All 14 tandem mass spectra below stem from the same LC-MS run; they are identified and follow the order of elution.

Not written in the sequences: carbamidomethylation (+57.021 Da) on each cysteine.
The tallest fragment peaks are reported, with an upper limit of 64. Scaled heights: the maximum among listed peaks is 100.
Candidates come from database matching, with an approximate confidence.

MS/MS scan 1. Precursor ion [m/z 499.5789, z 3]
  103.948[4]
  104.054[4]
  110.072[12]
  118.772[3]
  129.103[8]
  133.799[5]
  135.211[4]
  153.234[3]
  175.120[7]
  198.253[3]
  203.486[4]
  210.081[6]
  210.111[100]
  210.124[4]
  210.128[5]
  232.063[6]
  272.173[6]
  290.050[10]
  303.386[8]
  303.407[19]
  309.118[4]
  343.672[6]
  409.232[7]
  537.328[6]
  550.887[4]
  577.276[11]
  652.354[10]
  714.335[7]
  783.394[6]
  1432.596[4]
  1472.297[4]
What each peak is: y1 +R 175.120; y2 +P 272.173; y3 +H 409.232; y4 +K 537.328; y5 +D 652.354; y6 +M 783.394; b4 577.276; b5 +H 714.335; imm(M) 104.054; imm(H) 110.072
First choice: RYQEHMDKHPR
Est. probability: 99%

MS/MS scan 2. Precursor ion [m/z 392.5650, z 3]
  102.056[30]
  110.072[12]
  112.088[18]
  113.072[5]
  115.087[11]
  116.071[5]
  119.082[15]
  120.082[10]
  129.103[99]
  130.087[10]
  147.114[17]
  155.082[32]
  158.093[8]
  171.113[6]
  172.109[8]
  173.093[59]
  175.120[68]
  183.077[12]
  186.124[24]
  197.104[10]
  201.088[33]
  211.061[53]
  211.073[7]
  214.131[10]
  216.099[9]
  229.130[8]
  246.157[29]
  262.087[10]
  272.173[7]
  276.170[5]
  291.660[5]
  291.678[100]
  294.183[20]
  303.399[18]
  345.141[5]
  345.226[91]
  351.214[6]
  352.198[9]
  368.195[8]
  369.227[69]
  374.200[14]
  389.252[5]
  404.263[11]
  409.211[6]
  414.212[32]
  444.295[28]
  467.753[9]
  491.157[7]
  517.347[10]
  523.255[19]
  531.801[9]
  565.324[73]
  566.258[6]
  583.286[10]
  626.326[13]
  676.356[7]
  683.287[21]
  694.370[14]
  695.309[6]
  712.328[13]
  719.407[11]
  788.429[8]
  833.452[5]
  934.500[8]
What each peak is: y1 +K 147.114; y3 +TR 404.263; y4 +L 517.347; y6 +SD 719.407; y7 +N 833.452; y8 +T 934.500; y8^2 467.753; y9^2 +K 531.801; y1-H2O 129.103; y1-NH3 130.087; imm(R-NH3) 112.088
First choice: IKTNSDLTRK
Est. probability: 90%

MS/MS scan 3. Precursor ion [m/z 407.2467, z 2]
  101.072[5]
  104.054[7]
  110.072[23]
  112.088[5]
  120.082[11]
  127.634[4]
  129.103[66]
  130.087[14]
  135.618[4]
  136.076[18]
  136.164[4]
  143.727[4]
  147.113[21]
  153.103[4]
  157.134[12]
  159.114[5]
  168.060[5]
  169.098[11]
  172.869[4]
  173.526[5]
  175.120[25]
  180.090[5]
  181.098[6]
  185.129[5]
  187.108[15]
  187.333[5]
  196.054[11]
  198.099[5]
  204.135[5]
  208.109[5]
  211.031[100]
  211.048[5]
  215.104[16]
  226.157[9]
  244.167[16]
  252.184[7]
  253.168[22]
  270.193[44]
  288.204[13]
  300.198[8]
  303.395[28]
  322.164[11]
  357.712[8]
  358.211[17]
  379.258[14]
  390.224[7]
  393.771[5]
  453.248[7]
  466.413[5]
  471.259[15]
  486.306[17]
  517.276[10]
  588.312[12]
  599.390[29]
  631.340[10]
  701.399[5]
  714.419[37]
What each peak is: y1 +K 147.113; y2 +P 244.167; y3 +N 358.211; y4 +K 486.306; y5 +L 599.390; y5^2 300.198; y6 +D 714.419; y6^2 357.712; b2 +VD 215.104; y1-H2O 129.103; y1-NH3 130.087; y2-H2O 226.157; a2 187.108; int(DLKN) 471.259
First choice: VDLKNPK
Est. probability: 99%

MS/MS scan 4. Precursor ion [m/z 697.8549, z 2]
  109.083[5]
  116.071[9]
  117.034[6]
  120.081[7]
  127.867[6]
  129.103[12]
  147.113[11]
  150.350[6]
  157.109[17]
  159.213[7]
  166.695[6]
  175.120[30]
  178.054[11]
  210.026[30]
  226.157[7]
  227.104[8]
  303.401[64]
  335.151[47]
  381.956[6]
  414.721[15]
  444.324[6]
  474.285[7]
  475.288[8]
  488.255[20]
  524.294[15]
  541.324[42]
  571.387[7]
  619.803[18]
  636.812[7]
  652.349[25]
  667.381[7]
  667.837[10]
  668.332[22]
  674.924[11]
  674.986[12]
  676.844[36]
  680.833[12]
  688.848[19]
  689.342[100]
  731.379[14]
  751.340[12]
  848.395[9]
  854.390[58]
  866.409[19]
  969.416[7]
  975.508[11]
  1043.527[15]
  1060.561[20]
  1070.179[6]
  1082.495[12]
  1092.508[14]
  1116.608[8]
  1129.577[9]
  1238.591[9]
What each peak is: y1 +R 175.120; y2 +C 335.151; y6 854.390; y7 +D 969.416; y8 +L 1082.495; y9 +R 1238.591; y9^2 619.803; b4 541.324; b8 1060.561; y1-H2O 157.109; b4-NH3 524.294; b8-NH3 1043.527; prec-H2O^2 688.848; prec-NH3^2 689.342
First choice: RRLDYQVECR
Est. probability: 99%

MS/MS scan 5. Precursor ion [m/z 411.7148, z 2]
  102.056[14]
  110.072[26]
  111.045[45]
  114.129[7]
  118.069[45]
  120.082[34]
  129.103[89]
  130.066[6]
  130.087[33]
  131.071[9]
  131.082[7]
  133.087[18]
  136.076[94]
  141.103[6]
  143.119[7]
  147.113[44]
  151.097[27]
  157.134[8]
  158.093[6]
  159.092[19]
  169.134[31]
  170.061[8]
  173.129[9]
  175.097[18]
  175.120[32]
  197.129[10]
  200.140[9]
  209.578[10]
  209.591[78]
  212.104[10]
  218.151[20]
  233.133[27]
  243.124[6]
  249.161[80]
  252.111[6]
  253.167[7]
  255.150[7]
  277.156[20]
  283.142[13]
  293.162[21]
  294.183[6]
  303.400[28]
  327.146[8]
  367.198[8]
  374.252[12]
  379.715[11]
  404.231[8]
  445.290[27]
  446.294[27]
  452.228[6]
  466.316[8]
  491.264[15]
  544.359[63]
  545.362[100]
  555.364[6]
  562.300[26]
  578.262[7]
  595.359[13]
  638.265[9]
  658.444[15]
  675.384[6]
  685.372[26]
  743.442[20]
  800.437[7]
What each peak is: y1 +K 147.113; y2 +A 218.151; y3 +W 404.231; y4 +S 491.264; y5 +A 562.300; y6 +L 675.384; y1-H2O 129.103; y1-NH3 130.087; y2-H2O 200.140; b2-CH4SO 197.129; a2 233.133; prec-CH4SO^2 379.715; imm(W) 159.092
First choice: M(ox)LASWAK
Est. probability: 90%

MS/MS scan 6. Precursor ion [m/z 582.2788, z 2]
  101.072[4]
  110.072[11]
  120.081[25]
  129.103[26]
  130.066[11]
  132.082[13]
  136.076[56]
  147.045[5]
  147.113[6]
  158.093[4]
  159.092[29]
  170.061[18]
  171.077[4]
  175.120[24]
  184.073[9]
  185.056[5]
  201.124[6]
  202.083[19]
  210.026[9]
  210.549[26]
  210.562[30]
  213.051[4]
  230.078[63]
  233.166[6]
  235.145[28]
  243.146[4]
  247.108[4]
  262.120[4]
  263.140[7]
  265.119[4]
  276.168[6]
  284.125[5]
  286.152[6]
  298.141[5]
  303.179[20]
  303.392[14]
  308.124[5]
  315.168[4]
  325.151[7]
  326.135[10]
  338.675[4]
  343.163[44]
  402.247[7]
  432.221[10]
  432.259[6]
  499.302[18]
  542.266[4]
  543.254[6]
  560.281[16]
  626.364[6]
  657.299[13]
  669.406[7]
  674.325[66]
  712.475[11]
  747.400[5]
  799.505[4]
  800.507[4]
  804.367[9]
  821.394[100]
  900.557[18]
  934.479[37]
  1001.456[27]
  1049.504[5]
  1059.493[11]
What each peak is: y1 +R 175.120; y2 +Q 303.179; y3 +E 432.221; y4 +Q 560.281; y5 +N 674.325; y6 +F 821.394; y7 +L 934.479; y8 +D 1049.504; b2 +ND 230.078; b3 +L 343.163; y1-NH3 158.093; y2-NH3 286.152; y4-H2O 542.266; y4-NH3 543.254; y5-NH3 657.299; y6-NH3 804.367; b2-NH3 213.051; b3-H2O 325.151; b3-NH3 326.135; a2 202.083; a3 315.168; int(FN) 262.120; imm(Q) 101.072; imm(F) 120.081
First choice: NDLFNQEQR
Est. probability: 99%

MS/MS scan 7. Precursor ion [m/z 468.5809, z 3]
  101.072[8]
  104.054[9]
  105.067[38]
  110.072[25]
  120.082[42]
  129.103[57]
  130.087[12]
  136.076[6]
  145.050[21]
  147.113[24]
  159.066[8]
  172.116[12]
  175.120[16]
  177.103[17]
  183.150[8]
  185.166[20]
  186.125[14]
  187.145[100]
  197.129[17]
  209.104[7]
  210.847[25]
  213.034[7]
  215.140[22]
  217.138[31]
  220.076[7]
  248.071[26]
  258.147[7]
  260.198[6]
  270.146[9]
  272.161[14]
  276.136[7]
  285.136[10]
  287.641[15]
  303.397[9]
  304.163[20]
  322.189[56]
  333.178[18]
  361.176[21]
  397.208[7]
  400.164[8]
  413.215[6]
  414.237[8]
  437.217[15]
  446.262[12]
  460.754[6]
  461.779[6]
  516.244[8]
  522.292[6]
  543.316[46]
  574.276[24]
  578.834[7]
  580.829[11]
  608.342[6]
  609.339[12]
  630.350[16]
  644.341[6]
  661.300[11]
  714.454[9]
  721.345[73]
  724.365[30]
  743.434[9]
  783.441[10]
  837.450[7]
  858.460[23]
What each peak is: y1 +K 147.113; y3 +GE 333.178; y4 +L 446.262; y5 +P 543.316; y5^2 272.161; y6 +S 630.350; y7 +L 743.434; y8 +D 858.460; y10^2 +GK 522.292; y11^2 +L 578.834; b2 +SC 248.071; b6 661.300; y1-H2O 129.103; y1-NH3 130.087; y2-H2O 258.147; b4-H2O 400.164; a2 220.076; int(PLGE) 397.208; int(LGKD) 414.237
First choice: SCLGKDLSPLGEK
Est. probability: 99%

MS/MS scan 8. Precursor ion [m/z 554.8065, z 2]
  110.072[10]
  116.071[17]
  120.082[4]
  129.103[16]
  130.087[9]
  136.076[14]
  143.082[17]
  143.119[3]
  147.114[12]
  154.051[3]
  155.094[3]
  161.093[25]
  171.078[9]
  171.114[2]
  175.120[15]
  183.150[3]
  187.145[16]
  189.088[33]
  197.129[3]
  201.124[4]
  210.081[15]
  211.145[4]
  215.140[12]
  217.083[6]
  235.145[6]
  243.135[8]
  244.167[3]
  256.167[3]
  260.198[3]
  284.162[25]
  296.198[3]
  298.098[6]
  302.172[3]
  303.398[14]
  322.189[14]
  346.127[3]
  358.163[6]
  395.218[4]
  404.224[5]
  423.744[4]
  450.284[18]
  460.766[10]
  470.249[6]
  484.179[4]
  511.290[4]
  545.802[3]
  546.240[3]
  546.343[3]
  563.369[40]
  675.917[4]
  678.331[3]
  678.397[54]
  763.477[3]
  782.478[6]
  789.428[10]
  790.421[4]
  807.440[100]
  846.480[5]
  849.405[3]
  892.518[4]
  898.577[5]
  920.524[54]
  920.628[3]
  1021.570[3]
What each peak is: y1 +R 175.120; y2 +F 322.189; y3 +K 450.284; y4 +I 563.369; y5 +D 678.397; y6 +E 807.440; y6^2 404.224; y7 +I 920.524; y7^2 460.766; y8 +T 1021.570; y8^2 511.290; b2 +ST 189.088; b3 +I 302.172; b5 +ED 546.240; y4-NH3 546.343; y6-H2O 789.428; y6-H2O^2 395.218; b2-H2O 171.078; b3-H2O 284.162; a2 161.093; prec-H2O^2 545.802; int(TI-CO) 187.145; int(TI-H2O) 197.129; int(TI) 215.140; int(IE) 243.135; int(IED) 358.163; imm(F) 120.082
First choice: STIEDIKFR
Est. probability: 99%

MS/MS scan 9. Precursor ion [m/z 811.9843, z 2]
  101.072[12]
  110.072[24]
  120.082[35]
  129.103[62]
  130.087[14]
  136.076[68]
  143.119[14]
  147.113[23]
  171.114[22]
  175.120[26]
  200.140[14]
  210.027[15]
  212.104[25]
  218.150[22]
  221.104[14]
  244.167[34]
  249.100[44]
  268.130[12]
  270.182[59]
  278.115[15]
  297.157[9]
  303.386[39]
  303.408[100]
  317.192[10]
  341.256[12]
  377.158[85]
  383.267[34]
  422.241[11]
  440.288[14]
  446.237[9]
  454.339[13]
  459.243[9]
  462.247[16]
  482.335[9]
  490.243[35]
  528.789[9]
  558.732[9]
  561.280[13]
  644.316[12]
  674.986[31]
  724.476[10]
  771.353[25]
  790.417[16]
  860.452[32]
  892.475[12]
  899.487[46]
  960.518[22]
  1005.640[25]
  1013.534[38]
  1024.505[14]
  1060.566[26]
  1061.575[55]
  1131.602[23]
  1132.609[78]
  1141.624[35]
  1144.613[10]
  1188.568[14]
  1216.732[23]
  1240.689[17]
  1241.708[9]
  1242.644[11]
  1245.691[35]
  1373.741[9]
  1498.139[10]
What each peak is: y1 +K 147.113; y2 +A 218.150; y8 899.487; y9 +N 1013.534; y10 +K 1141.624; y11 +V 1240.689; b2 +LG 171.114; b3 +V 270.182; b4 +L 383.267; b5 +V 482.335; b7 +KN 724.476; y1-H2O 129.103; y1-NH3 130.087; y2-H2O 200.140; a2 143.119; a5 454.339; int(LVK) 341.256
First choice: LGVLVKNPEDLLNAK
Est. probability: 99%

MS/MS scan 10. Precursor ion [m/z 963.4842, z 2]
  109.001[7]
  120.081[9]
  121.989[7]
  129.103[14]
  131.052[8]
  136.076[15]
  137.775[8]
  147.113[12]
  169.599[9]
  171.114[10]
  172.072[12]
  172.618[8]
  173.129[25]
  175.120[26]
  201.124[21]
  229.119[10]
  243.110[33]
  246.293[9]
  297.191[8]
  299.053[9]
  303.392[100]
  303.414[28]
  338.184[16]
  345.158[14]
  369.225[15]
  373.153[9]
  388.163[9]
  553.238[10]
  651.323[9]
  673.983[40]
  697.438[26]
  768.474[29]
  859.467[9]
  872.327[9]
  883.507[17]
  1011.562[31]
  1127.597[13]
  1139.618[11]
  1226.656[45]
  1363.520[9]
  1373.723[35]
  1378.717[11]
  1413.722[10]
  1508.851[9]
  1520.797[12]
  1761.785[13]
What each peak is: y1 +R 175.120; y6 697.438; y7 +A 768.474; y8 +D 883.507; y9 +Q 1011.562; y10 +Q 1139.618; y11 +S 1226.656; y12 +F 1373.723; y13 +F 1520.797; b2 +NG 172.072; b3 +A 243.110; b5 +YF 553.238; b4-H2O 388.163; imm(F) 120.081; imm(Y) 136.076
First choice: NGAYFFSQQDAPNVIVR
Est. probability: 99%

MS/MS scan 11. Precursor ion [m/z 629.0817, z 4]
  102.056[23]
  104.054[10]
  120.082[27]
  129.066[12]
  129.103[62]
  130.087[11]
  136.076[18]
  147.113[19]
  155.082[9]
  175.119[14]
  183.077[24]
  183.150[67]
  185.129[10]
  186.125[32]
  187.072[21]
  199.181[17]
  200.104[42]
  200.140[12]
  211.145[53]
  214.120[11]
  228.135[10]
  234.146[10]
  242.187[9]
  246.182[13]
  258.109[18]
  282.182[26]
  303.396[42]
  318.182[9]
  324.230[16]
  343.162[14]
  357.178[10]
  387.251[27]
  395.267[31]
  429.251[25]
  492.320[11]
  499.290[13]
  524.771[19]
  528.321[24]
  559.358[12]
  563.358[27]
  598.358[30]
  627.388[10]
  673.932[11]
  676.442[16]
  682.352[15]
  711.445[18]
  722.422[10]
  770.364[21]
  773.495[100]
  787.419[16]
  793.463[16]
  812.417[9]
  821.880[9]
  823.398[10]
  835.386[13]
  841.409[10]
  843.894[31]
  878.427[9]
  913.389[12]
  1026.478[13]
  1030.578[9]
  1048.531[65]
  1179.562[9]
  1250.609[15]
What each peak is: y1 +K 147.113; y2 +S 234.146; y10 1048.531; y10^2 524.771; y11 +M 1179.562; y12 +A 1250.609; y13^2 +I 682.352; y15^2 +PI 787.419; b2 +GA 129.066; b3 +A 200.104; b10 841.409; y1-H2O 129.103; y1-NH3 130.087; b10-H2O 823.398; imm(E) 102.056; imm(M) 104.054
First choice: GAAEGLDGLGVPIIAMPSTTNKGESK
Est. probability: 90%

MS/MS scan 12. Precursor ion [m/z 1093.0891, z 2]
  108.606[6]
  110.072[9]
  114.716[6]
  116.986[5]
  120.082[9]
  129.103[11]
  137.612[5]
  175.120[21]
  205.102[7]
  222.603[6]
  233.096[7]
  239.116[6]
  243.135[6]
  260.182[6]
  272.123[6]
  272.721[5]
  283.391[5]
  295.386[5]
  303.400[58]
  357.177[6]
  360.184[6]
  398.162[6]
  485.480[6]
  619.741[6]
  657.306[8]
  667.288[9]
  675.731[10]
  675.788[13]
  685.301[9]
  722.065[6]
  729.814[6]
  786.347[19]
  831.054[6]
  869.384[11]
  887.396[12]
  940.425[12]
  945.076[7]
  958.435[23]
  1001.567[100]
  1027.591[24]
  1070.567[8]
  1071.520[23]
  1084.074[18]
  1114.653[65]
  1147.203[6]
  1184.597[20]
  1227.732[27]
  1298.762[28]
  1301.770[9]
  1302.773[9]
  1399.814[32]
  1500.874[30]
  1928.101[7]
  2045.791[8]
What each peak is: y1 +R 175.120; y9 1001.567; y10 +L 1114.653; y11 +I 1227.732; y12 +A 1298.762; y13 +T 1399.814; y14 +T 1500.874; b2 +TM 233.096; b6 685.301; b7 +T 786.347; b8 +T 887.396; b9 +A 958.435; b10 +I 1071.520; b11 +L 1184.597; b6-H2O 667.288; b8-H2O 869.384; b9-H2O 940.425; a2 205.102; a6 657.306; prec-H2O^2 1084.074; int(HT) 239.116; int(EL) 243.135; imm(H) 110.072
First choice: TMLDSHTTAILPLSSSELIR
Est. probability: 90%

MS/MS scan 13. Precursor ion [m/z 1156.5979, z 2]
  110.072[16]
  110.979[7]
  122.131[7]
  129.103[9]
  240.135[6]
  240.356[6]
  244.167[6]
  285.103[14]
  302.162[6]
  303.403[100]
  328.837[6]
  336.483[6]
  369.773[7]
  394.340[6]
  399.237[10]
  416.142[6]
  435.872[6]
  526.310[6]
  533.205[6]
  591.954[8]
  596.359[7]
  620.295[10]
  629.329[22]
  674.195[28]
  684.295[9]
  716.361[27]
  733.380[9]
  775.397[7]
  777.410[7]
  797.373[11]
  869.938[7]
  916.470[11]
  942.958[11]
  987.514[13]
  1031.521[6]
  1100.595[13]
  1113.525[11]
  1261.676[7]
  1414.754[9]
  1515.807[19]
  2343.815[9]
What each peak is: y5 629.329; y6 +S 716.361; y8 +SI 916.470; y9 +A 987.514; y10 +L 1100.595; y13 +TNV 1414.754; y14 +T 1515.807; b2 +HM(ox) 285.103; b5 +VNW 684.295; b6 +I 797.373; b9 +TTN 1113.525; y1-H2O 129.103; b5-CH4SO 620.295; b6-CH4SO 733.380; b11-CH4SO 1261.676; imm(H) 110.072
First choice: HM(ox)VNWITTNVLASISPQQEK
Est. probability: 99%

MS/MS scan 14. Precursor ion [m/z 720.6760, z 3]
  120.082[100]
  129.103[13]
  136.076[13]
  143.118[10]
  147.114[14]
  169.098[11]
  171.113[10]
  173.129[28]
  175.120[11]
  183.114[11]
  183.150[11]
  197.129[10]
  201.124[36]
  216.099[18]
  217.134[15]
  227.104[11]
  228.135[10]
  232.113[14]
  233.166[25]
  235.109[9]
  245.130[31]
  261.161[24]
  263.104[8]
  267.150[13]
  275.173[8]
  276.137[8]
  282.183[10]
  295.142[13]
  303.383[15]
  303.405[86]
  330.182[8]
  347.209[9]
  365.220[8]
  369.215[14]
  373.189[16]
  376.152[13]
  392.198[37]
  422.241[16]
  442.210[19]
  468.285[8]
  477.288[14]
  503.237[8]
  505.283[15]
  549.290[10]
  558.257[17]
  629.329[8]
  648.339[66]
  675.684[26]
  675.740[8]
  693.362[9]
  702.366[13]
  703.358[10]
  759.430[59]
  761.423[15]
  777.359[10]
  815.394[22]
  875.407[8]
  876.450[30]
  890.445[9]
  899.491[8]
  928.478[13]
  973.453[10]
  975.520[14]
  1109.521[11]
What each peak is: y1 +K 147.114; y2 +Q 275.173; y3 +F 422.241; y5 +PE 648.339; y6 +I 761.423; y7 +D 876.450; y8 +V 975.520; y1-H2O 129.103; a2 232.113; imm(F) 120.082
First choice: CVSTMSSGIDFVDIPEFQK
Est. probability: 90%

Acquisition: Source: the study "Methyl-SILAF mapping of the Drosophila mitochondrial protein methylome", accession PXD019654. Species of origin: Drosophila melanogaster. Enzyme used for proteolysis: trypsin. Spectra were acquired by HCD fragmentation.